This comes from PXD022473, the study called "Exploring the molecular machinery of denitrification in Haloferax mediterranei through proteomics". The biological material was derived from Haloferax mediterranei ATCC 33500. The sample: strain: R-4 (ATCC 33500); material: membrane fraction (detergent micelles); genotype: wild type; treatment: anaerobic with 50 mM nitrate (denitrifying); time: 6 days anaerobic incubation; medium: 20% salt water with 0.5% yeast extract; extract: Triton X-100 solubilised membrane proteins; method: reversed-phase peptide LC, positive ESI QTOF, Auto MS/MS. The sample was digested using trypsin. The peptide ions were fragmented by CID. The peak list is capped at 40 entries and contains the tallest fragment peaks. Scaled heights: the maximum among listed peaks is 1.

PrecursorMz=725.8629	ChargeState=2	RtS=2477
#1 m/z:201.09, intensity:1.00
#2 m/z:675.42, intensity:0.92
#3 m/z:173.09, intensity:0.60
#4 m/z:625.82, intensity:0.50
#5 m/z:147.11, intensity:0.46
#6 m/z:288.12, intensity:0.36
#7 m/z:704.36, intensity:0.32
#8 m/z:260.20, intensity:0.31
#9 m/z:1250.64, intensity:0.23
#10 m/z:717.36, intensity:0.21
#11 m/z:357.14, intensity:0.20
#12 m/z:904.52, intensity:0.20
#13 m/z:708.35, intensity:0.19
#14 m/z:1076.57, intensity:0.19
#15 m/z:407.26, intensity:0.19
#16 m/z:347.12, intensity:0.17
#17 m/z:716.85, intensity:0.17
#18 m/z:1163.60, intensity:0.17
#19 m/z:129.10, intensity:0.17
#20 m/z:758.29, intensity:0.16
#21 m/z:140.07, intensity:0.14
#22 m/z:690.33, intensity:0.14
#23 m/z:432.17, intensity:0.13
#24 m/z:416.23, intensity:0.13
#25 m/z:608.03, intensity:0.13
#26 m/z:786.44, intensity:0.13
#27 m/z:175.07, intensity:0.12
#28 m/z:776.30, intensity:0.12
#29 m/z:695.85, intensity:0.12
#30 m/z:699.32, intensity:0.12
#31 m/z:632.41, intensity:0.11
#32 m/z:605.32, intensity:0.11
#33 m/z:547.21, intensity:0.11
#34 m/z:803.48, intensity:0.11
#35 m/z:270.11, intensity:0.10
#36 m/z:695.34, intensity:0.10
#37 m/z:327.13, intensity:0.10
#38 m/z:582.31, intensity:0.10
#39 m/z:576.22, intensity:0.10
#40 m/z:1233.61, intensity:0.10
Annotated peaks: 147.11 (y1); 260.20 (y2); 407.26 (y3); 675.42 (y5); 803.48 (y6); 904.52 (y7); 1076.57 (y9); 1163.60 (y10); 582.31 (y10²⁺); 1250.64 (y11); 625.82 (y11²⁺); 201.09 (b2); 288.12 (b3); 432.17 (b5); 547.21 (b6); 776.30 (b8); 129.10 (y1-H2O); 786.44 (y6-NH3); 1233.61 (y11-NH3); 270.11 (b3-H2O); 357.14 (b4-H2O); 758.29 (b8-H2O); 173.09 (a2); 716.85 (precursor-H2O²⁺); 717.36 (precursor-NH3²⁺); 175.07 (int SS); 347.12 (int SSGD)
Hits: {"AESSGDTQPK(+43.01)FLK": "likely"}
Observed mass: 1449.711 Da